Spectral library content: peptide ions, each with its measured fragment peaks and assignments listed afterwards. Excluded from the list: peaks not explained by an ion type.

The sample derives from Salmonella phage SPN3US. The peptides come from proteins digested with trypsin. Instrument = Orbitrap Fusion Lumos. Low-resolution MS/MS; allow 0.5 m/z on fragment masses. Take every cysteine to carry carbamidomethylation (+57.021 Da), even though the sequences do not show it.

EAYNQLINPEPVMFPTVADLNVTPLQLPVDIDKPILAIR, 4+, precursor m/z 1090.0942
175.13 139 y1
341.21 177 y3-H2O
588.24 200 b5-H2O
606.28 132 b5
675.66 402 y12^2
682.44 302 y6
683.39 150 y6 M+1
701.31 287 b6-H2O
719.31 272 b6
720.35 129 b6 M+1
732.12 153 y13^2
810.52 490 y7
811.52 240 y7 M+1
815.41 357 b7-NH3
816.47 164 b7-NH3 M+1
832.38 296 b7
833.30 162 b7 M+1
901.30 999 y16^2
929.43 196 b8-NH3
946.46 216 b8
951.77 766 y17^2
1038.63 120 y9
1058.32 251 y19^2
1172.36 194 y21^2
1349.70 440 y12
1350.69 242 y12 M+1
Confidence in the match: 0.99

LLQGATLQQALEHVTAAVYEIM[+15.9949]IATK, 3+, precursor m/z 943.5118
136.16 275 Imm-Y
147.16 303 y1
199.21 999 a2
227.15 484 b2
242.17 333 b5^2
248.20 198 y2
319.34 214 y3
327.23 230 a3
355.32 409 b3
432.31 242 y4
455.31 203 a5
542.46 206 y9^2
579.30 202 y5
702.42 163 b13^2
752.13 195 b14^2
821.53 205 y7
984.54 511 y8
985.50 162 y8 M+1
1002.71 171 y18^2
1083.61 168 y9
1154.64 210 y10
1173.77 248 y21^2
1237.82 332 y23^2
1326.63 146 y12
Confidence in the match: 0.99

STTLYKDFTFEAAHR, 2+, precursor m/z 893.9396
110.23 73 Imm-H
136.08 139 Imm-Y
171.12 107 b2-H2O
175.14 429 y1
189.12 110 b2
272.25 999 b3-H2O
290.14 380 b3
312.26 163 y2
375.23 167 a4
383.38 100 y3
385.27 596 b4-H2O
386.36 65 b4-H2O M+1
403.30 250 b4
454.24 260 y4
547.29 74 y9^2
566.37 85 b5
583.42 139 y5
611.37 194 y10^2
693.00 152 y11^2
730.42 241 y6
731.55 64 y6 M+1
749.44 80 y12^2
800.07 124 y13^2
809.49 128 b7
831.49 344 y7
885.10 196 precursor-H2O^2
978.52 518 y8
979.45 93 y8 M+1
1076.53 61 y9-NH3
1093.51 700 y9
1094.55 138 y9 M+1
1221.62 341 y10
1222.65 87 y10 M+1
1384.64 116 y11
Confidence in the match: 0.99

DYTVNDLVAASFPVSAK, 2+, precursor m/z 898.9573
120.07 301 Imm-F
129.13 359 y1-H2O
136.09 286 Imm-Y
147.19 190 y1
201.19 256 y2-NH3
251.11 376 a2
279.13 241 b2
305.22 286 y3
362.13 703 b3-H2O
380.18 416 b3
404.21 130 y4
461.25 204 b4-H2O
483.27 140 y5-H2O
501.31 999 y5
502.30 205 y5 M+1
593.34 136 b5
648.41 271 y6
735.38 330 y7
806.41 438 y8
807.42 124 y8 M+1
877.51 798 y9
878.52 252 y9 M+1
976.55 448 y10
1062.60 120 b10
1089.64 127 y11
1204.63 117 y12
1318.74 203 y13
Confidence in the match: 0.99